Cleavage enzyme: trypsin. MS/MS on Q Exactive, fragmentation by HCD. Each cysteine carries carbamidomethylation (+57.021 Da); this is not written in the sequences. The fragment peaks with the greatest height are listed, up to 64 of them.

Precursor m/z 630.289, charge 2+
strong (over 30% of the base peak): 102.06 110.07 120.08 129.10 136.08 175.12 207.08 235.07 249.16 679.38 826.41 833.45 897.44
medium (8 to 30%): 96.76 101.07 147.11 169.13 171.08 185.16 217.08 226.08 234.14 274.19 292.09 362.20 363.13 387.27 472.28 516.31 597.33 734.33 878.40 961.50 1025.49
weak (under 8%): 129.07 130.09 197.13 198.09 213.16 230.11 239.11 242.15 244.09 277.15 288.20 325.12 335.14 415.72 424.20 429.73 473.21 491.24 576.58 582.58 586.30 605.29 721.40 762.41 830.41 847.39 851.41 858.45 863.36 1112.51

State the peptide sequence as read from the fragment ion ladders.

Neutral precursor mass: 1258.563 Da, from m/z 630.289 at charge 2+.

y ions: C-terminus first, starting mass water plus a proton (19.018):
y1 175.12: +156.10 = R
y2 274.19: +99.07 = V
y3 387.27: +113.08 = L/I
y4 516.31: +129.04 = E
y5 679.38: +163.07 = Y
y6 826.41: +147.03 = M(+15.99)
y7 897.44: +71.03 = A
y? 1025.49: +128.05 = a gap, perhaps Q, or A + G
From the last y ion to the intact peptide (MH+): 234.08 = a gap, perhaps A + Y, or F + S, or M(+15.99) + S

b ladder as read from the N-terminus, with a proton (1.007) as the base:
b2 235.07: +234.06 = a gap, perhaps M(+15.99) + S
b3 292.09: +57.02 = G
b4 363.13: +71.04 = A

These singly charged ions give only part of the sequence: [234.06]GAAM(+15.99)YELVR. L stands for leucine or isoleucine, which have the same mass.

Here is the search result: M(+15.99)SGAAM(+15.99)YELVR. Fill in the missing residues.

234.06: M(+15.99)S, 234.067 by calculation
Total: 1258.569 Da calculated, 1258.563 Da from the precursor.

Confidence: 99%
Matched peaks:
mz,ion
235.07,b2
136.08,imm(Y)
175.12,y1
207.08,a2
102.06,imm(E)
679.38,y5
897.44,y7
833.45,y7-CH4SO
826.41,y6
1025.49,y9
961.50,y9-CH4SO
292.09,b3
274.19,y2
516.31,y4
387.27,y3
363.13,b4
171.08,b2-CH4SO
762.41,y6-CH4SO
335.14,a4